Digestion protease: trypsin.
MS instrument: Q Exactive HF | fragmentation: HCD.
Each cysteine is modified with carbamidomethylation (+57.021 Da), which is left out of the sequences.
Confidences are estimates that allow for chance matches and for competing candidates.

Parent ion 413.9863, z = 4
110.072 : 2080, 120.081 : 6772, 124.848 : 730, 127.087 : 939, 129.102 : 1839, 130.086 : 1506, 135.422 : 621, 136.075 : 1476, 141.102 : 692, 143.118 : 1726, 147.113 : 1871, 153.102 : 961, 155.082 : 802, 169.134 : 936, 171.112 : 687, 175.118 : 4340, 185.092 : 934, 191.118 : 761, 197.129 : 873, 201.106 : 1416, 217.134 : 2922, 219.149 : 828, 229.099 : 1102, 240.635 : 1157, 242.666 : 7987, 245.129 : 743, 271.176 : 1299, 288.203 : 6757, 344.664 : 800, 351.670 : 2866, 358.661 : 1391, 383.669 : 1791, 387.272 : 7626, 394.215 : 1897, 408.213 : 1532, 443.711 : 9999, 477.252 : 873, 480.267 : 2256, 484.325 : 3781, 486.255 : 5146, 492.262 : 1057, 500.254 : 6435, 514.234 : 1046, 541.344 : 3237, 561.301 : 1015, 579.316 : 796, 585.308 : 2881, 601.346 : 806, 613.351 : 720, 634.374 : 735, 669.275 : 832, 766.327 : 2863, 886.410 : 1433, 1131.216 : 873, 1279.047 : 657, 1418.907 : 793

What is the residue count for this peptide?
Number of residues: 15.

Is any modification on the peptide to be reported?
No, there is none to report.

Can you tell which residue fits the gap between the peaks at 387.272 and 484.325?
The match is proline (P): gap 97.053, residue mass 97.053.

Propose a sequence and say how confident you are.
1) SPHEQHLGILGPVLR [99%]

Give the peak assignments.
110.072  immonium H
127.087  internal-GP-CO
143.118  internal-LG-CO
155.082  internal-GP
169.134  internal-PV-CO
171.112  internal-LG
175.118  y1
185.092  b2
197.129  internal-PV
242.666  y4^2
271.176  y5^2
288.203  y2
358.661  b6^2
387.272  y3
443.711  b8^2
484.325  y4
500.254  b9^2
541.344  y5
585.308  b11^2
886.410  b8

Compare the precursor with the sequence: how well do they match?
The calculated m/z equals 413.9862; accordingly, the error equals +0.2 ppm.

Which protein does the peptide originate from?
ferroxidase (CP, A0A8D3DZD5), residues 455 to 469 (shared; other genes: 2).

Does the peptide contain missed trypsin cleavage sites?
None present.

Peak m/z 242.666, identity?
Assignment for m/z 242.666: y4^2, i.e. the last 4 residues (PVLR), charge 2+.